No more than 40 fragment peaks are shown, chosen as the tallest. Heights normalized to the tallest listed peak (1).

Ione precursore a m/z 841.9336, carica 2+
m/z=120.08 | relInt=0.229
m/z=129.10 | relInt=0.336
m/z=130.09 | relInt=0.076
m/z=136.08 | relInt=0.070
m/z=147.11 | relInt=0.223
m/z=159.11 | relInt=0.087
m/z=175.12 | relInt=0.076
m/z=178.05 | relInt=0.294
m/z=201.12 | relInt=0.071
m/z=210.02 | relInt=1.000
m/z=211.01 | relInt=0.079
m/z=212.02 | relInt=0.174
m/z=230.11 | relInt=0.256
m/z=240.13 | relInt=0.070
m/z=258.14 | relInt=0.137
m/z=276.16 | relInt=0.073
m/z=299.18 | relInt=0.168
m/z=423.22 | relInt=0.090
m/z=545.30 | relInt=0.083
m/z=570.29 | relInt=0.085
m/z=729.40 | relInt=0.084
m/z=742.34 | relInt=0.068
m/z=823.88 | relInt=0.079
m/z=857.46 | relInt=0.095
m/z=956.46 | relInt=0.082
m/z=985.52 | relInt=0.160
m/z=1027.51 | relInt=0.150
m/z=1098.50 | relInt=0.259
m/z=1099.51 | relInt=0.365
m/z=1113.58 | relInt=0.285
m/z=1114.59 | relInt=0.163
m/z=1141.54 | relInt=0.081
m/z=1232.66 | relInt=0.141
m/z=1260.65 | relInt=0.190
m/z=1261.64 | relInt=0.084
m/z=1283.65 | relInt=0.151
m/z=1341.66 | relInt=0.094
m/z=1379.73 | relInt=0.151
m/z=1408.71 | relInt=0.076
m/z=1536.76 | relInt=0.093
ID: AARPYGIGAQQFFEK - 0.99
Mods: none; Molecular formula: C78H115N21O21; Precursor mass error: -3.0 ppm; Intensity explained: 39%; Bond coverage: 8 of 14; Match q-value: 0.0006; Source protein: ATP synthase subunit gamma, mitochondrial (ATPsyngamma, O01666); Location: 66-80; Taxon: Drosophila melanogaster; Measured neutral mass: 1681.853 Da
Explained peaks: imm. F at 120.08 | y1-H2O+ at 129.10 | y1-NH3+ at 130.09 | imm. Y at 136.08 | y1+ at 147.11 | y2-H2O+ at 258.14 | y2+ at 276.16 | b3+ at 299.18 | y3+ at 423.22 | y4+ at 570.29 | b7+ at 729.40 | b9+ at 857.46 | b10+ at 985.52 | b11+ at 1113.58 | a12+ at 1232.66 | b12+ at 1260.65 | b14+ at 1536.76

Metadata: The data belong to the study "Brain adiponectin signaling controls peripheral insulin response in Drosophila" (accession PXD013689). The sample under study is from Drosophila melanogaster. Conditions of this sample: material: whole larvae lysate; extract: anti-Myc immunoprecipitation. Proteolysis was carried out with trypsin. Measurements were performed with Q Exactive as the instrument.